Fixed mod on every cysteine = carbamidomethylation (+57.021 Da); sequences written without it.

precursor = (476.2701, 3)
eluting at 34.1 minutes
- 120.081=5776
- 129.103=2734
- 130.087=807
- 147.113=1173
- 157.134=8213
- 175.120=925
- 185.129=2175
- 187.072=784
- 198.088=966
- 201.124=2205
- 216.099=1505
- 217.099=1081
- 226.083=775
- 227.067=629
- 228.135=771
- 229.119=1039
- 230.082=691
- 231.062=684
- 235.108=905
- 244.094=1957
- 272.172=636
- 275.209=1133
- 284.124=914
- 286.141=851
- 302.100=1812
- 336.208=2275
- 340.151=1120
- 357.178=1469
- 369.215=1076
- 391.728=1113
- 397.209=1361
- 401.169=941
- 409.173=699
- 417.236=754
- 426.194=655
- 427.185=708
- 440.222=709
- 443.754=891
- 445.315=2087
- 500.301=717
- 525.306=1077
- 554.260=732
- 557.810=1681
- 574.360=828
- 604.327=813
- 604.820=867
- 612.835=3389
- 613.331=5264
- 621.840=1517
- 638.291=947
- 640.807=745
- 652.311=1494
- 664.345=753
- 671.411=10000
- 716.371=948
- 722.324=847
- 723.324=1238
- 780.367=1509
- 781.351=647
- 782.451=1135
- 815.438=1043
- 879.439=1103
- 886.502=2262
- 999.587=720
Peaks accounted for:
129.103  y1-18
130.087  y1-17
147.113  y1
157.134  a2
185.129  b2
187.072  internal EG
198.088  internal SQ-18
201.124  internal LS
216.099  internal SQ
229.119  internal DL
244.094  internal QD
275.209  y2
284.124  internal PEG
336.208  y6(2+)
357.178  internal LQD
391.728  y7-17(2+)
397.209  internal PEGL
443.754  y8(2+)
445.315  y4
500.301  y9(2+)
525.306  internal PEGLK
557.810  y10(2+)
574.360  y5
612.835  y11-18(2+)
613.331  y11-17(2+)
621.840  y11(2+)
671.411  y6
886.502  y8
999.587  y9
First choice: ALQDLSQPEGLKK (secure, 99%)
Calculated monoisotopic mass: 1425.7827 Da | Intensity explained: 63% | Bonds covered: 9 of 12 | Protein match: Methionine synthase (MTR, Q99707) | Location: 4-16 | Species: Homo sapiens | Order not shown by the fragments: A1-L2, S6-Q7, G10-L11

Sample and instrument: Sample species: Homo sapiens. Fragmented by HCD.